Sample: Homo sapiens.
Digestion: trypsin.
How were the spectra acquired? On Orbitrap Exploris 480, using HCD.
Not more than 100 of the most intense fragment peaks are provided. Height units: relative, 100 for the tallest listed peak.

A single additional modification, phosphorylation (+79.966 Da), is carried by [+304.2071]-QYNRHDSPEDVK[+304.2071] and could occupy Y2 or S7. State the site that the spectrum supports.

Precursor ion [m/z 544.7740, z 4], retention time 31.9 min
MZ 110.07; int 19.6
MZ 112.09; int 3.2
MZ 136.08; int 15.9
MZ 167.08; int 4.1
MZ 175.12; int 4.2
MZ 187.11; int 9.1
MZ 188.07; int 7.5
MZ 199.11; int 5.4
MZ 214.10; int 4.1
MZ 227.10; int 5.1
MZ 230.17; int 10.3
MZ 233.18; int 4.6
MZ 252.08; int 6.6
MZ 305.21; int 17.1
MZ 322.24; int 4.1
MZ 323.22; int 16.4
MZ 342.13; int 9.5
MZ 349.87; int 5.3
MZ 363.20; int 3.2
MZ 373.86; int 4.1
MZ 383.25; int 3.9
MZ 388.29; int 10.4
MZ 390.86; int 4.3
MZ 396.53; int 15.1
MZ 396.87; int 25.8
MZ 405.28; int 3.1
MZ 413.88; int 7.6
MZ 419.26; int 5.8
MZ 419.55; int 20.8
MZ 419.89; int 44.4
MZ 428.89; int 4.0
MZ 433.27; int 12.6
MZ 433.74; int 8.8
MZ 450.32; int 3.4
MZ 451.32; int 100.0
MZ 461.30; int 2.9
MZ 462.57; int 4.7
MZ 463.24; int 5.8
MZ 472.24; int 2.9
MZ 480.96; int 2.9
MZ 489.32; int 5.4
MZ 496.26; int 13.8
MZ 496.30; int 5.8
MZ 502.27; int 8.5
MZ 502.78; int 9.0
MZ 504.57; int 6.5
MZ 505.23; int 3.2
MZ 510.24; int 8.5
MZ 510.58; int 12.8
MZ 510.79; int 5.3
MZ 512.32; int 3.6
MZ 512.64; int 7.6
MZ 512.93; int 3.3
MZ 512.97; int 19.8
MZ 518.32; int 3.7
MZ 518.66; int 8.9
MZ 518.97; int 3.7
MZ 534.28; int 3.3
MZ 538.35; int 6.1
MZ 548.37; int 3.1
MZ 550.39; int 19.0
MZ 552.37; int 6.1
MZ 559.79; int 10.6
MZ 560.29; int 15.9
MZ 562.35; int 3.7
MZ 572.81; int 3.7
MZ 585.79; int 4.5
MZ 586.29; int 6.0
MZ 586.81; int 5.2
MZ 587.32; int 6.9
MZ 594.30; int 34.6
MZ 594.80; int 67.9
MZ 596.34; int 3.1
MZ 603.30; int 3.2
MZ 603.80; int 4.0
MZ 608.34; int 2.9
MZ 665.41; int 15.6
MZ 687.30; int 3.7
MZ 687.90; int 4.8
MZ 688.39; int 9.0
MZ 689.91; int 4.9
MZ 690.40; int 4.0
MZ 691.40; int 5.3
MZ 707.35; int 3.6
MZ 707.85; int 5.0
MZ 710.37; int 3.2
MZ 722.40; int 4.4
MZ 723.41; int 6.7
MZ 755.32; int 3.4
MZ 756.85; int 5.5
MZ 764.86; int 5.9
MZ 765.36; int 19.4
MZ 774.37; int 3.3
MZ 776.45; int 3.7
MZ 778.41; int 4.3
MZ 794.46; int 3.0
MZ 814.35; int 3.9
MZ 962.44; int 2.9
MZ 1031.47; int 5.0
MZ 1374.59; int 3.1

Putting the modification on S7 matches b4^2 at 433.74, b5^2 at 502.27 and b6^2 at 559.79; putting it on Y2 does not. The modification is assigned to S7: [+304.2071]-QYNRHDS[+79.9663]PEDVK[+304.2071].

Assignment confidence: very high
Annotation: 110.07 = imm(H), 112.09 = imm(R-17), 136.08 = imm(Y), 305.21 = cleaved tag, 342.13 = internal PED, 405.28 = a1, 433.27 = b1, 433.74 = b4^2, 451.32 = y1, 502.27 = b5^2, 502.78 = b5^2 iso1, 550.39 = y2, 559.79 = b6^2, 594.30 = b7-98^2, 596.34 = b2, 665.41 = y3, 707.35 = b9-98^2, 707.85 = b9-98^2 iso1, 764.86 = b10-98^2, 776.45 = y4-18, 794.46 = y4